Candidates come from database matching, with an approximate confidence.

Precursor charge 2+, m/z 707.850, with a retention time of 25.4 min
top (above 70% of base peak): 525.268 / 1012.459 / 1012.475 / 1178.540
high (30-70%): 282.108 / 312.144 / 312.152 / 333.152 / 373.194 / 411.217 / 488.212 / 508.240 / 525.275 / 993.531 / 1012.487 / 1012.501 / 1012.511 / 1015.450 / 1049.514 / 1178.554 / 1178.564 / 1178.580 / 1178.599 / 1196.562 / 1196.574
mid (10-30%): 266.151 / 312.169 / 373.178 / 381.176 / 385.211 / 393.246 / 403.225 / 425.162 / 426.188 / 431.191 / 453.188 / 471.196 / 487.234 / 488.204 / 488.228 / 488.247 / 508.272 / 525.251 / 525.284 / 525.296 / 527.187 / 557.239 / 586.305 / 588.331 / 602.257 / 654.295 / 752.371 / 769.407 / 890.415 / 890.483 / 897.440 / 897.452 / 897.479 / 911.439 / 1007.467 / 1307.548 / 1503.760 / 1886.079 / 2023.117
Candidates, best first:
#1 PVDVNPFQDPSVT (confidence 0.99)
Modifications: none
Molecular formula: C63H95N15O22
Source protein: Secretory carrier-associated membrane protein 2 (SCAMP2, O15127)
Species: Homo sapiens
Measured neutral mass: 1413.685 Da
Annotated peaks: 312.152 (b3) | 385.211 (y4-H2O) | 403.225 (y4) | 411.217 (b4) | 487.234 (int. NPFQ) | 488.212 (int. PFQD) | 508.240 (b5-NH3) | 525.268 (b5) | 752.371 (b7-NH3) | 890.415 (y8) | 897.452 (b8) | 1012.475 (b9) | 1178.554 (b11-H2O) | 1196.562 (b11)

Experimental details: Sample origin: Homo sapiens. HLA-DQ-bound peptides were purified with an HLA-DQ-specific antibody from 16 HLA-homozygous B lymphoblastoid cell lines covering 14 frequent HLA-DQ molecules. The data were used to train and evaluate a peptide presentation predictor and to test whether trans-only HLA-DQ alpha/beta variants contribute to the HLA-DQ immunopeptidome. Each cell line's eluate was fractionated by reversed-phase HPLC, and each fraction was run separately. Recorded for this sample: run type: fraction series; strain: IHW09004; material: HLA-homozygous B lymphoblastoid cells; medium: RPMI with 15% fetal bovine serum and sodium pyruvate; extract: HLA-DQ-bound peptides (SPVL3 antibody affinity eluate); fraction: RP-HPLC fraction 22. The peptides went into the measurement without being digested by a protease. The data come from TripleTOF 5600.